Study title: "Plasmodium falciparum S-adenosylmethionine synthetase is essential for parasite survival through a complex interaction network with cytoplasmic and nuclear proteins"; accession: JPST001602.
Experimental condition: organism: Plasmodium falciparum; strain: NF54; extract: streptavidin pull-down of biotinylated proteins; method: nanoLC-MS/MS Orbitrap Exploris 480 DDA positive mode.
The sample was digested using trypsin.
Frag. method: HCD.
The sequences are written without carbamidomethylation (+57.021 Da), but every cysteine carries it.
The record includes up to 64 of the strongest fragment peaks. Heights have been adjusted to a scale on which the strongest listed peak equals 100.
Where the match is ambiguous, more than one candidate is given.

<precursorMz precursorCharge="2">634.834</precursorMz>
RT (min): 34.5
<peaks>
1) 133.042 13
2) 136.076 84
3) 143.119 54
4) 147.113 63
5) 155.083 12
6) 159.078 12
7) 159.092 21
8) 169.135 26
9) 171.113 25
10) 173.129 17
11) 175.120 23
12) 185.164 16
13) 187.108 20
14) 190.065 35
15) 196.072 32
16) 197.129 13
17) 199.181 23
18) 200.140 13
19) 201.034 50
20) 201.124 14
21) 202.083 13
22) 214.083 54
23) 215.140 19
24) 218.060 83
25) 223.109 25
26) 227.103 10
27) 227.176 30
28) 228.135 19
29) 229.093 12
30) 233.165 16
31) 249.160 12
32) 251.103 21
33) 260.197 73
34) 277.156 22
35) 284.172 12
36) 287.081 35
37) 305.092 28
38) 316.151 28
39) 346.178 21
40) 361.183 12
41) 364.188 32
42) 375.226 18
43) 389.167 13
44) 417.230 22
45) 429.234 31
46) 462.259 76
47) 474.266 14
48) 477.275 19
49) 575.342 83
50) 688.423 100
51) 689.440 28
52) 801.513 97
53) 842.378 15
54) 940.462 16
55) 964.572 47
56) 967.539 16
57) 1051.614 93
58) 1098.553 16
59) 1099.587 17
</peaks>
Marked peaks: 133.042 imm. C(cam); 136.076 imm. Y; 147.113 y1; 173.129 int LS-CO; 190.065 a2; 199.181 int LL-CO; 201.124 int LS; 218.060 b2; 223.109 int SY-CO; 227.176 int LL; 249.160 int YL-CO; 251.103 int SY; 260.197 y2; 277.156 int YL; 287.081 b3-H2O; 305.092 b3; 316.151 int LSD; 346.178 int SYL-H2O; 364.188 int SYL; 375.226 y3; 429.234 int LLSD; 462.259 y4; 477.275 int SYLL; 575.342 y5; 688.423 y6; 801.513 y7; 964.572 y8; 1051.614 y9
Likeliest peptide: GCSYLLLSDLK (firm)
Modifications: only the fixed ones
Monoisotopic mass: 1267.6482 Da
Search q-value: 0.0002
Neutral mass: 1267.653 Da